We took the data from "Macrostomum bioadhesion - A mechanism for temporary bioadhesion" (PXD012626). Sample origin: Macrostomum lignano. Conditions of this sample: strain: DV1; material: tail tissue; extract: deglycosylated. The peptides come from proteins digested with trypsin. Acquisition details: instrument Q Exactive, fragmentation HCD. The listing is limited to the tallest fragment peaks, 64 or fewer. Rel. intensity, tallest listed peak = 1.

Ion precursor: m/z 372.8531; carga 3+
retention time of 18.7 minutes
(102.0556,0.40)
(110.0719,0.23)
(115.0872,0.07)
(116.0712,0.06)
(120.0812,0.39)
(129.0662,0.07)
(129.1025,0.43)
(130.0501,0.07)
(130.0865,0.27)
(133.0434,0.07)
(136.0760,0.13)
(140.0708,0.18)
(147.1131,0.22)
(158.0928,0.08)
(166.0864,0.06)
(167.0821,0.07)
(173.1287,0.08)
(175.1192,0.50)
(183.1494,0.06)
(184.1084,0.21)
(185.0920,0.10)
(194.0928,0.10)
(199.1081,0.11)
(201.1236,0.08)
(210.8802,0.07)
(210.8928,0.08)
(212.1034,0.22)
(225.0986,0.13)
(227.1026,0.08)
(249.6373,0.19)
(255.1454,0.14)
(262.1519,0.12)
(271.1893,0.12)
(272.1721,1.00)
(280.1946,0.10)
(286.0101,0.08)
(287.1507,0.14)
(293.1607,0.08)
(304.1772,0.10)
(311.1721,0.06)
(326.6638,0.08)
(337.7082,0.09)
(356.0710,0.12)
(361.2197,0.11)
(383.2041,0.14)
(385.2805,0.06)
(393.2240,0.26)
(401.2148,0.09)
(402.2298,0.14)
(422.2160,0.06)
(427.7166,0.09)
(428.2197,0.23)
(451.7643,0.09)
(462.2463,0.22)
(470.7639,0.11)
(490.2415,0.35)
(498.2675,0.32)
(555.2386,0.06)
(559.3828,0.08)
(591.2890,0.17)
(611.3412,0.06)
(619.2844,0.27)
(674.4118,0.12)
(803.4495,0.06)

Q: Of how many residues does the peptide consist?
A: It has 9 residues.

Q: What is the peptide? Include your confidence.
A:
* FRGEEPEPR - very strong, 99%

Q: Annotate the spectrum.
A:
imm. E: 102.0556
imm. F: 120.0812
y1-17: 158.0928
y1: 175.1192
y4^2: 249.6373
y2-17: 255.1454
y2: 272.1721
b2-17: 287.1507
b2: 304.1772
y3-18: 383.2041
y3: 401.2148
a4: 462.2463
b4: 490.2415
y4: 498.2675
a5: 591.2890
b5: 619.2844

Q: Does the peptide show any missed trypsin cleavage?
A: 1 in total, after R2.

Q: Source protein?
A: Sulfurtransferase (A0A1I8GYW8), residues 194 to 202 (shared; other genes: 3).